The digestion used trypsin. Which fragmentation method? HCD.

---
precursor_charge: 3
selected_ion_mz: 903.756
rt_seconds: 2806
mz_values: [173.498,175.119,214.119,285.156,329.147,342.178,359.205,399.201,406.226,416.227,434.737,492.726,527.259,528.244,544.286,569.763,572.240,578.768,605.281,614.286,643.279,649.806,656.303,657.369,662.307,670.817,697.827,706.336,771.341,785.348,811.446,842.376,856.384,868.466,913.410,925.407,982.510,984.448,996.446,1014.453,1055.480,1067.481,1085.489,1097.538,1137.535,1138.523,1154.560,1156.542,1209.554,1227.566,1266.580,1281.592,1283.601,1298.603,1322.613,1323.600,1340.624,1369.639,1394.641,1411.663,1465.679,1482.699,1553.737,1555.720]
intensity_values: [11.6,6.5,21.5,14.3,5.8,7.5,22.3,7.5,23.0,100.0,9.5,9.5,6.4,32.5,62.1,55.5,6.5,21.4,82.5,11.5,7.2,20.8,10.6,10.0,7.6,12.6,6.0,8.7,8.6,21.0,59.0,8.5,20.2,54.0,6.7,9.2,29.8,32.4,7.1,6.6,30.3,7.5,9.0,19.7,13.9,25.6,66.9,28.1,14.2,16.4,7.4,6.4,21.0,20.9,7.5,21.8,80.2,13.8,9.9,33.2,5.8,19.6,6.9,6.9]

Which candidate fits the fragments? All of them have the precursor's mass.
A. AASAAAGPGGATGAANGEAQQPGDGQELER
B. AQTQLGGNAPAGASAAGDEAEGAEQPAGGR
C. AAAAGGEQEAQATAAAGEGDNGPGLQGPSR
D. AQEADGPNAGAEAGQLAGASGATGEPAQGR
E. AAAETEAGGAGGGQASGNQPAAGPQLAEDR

Candidate C.

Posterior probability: 99%
Identified fragments: 175.12 = y1, 214.12 = b3, 285.16 = b4, 329.15 = internal QEA, 342.18 = b5, 359.21 = y3, 399.20 = b6, 406.23 = y8^2, 416.23 = y4, 434.74 = y9^2, 527.26 = y5-17, 528.24 = b7, 544.29 = y5, 656.30 = b8, 657.37 = y6, 662.31 = y14-17^2, 670.82 = y14^2, 697.83 = y15-17^2, 706.34 = y15^2, 785.35 = b9, 811.45 = y8, 856.38 = b10, 868.47 = y9, 982.51 = y10, 984.45 = b11, 1055.48 = b12, 1097.54 = y11, 1137.54 = y12-17, 1138.52 = b13-18, 1154.56 = y12, 1209.55 = b14-18, 1227.57 = b14, 1266.58 = y13-17, 1283.60 = y13, 1298.60 = b15, 1322.61 = y14-18, 1323.60 = y14-17, 1340.62 = y14, 1369.64 = b16, 1394.64 = y15-17, 1411.66 = y15, 1465.68 = y16-17, 1482.70 = y16, 1553.74 = y17